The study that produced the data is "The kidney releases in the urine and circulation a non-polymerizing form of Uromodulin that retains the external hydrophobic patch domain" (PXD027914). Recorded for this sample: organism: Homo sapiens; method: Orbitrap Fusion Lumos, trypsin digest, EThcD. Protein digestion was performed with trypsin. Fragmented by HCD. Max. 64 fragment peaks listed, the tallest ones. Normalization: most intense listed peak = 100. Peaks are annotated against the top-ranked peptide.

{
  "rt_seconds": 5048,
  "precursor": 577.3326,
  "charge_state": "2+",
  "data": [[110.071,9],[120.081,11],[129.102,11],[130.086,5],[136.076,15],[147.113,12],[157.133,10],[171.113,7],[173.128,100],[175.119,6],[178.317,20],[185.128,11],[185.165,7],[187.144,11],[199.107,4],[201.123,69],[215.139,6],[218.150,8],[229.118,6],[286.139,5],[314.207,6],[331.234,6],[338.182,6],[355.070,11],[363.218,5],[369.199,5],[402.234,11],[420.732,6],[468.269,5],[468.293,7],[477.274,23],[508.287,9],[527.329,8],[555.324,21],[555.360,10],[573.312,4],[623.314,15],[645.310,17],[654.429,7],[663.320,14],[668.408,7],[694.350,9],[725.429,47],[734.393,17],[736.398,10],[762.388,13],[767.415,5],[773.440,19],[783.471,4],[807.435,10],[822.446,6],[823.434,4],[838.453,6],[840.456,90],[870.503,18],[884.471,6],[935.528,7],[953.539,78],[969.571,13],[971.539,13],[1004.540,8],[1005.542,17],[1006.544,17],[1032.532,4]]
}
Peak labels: 147.113 (y1), 218.150 (y2), 331.234 (y3), 468.293 (y4), 555.324 (y5), 668.408 (y6), 725.429 (y7), 363.218 (y7++), 840.456 (y8), 420.732 (y8++), 953.539 (y9), 477.274 (y9++), 201.123 (b2), 314.207 (b3), 823.434 (b8), 129.102 (y1-H2O), 130.086 (y1-NH3), 822.446 (y8-H2O), 935.528 (y9-H2O), 468.269 (y9-H2O++), 173.128 (a2), 157.133 (internal-LA-CO), 171.113 (internal-GL), 185.128 (internal-LA), 229.118 (internal-LD), 286.139 (internal-LDG), 338.182 (internal-LSH), 110.071 (imm H)
Top candidate: SLLDGLSHLAK
Probability correct: 0.99
Calculated mass: 1152.6503 Da
Mass error: +0.3 ppm
Share of listed intensity explained: 60%
Cleavages seen: 9 of 10
Precursor neutral mass: 1152.651 Da
Stretches of unproven order: S1-L2
Further peaks fit a co-eluting peptide: RANSFSVPTPDLSTLK (3+), giving 663.320 (b6), 762.388 (b7), 773.440 (y7), 971.539 (y9)